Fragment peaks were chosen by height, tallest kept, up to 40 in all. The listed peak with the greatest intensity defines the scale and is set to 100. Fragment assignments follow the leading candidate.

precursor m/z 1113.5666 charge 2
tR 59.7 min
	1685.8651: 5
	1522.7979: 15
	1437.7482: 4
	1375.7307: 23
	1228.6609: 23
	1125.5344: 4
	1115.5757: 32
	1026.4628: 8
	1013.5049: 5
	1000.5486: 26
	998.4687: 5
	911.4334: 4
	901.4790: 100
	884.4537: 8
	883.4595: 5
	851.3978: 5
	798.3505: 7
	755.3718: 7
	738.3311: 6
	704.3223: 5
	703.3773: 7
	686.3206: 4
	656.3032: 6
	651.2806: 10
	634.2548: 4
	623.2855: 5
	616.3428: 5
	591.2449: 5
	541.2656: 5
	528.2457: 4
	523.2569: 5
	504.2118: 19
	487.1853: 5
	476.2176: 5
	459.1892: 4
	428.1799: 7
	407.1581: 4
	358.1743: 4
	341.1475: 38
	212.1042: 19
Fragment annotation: 212.1042 internal PN, 341.1475 internal PNE, 407.1581 internal NEY, 428.1799 internal SPNE, 504.2118 internal PNEY, 523.2569 b5-H2O, 528.2457 internal PTSNQ, 541.2656 b5, 616.3428 y5, 651.2806 internal PNEYF, 656.3032 internal PTSNQQ, 686.3206 b6-H2O, 703.3773 y6, 704.3223 b6, 798.3505 internal PNEYFF, 851.3978 b7, 884.4537 y8-NH3, 901.4790 y8, 998.4687 b8, 1000.5486 y9, 1013.5049 y17(2+), 1115.5757 y10, 1228.6609 y11, 1375.7307 y12, 1522.7979 y13, 1685.8651 y14
Proposed sequence: LSPNEYFFLDVPTSNQQVK (confidence 99%)
Modifications: none; Elemental formula: C102H152N24O32; Intensity explained: 85%; Bonds covered: 10 of 18; Observed mass: 2225.119 Da

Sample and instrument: Organism: Homo sapiens. Proteins were digested with trypsin. MS2 fragmentation method: HCD.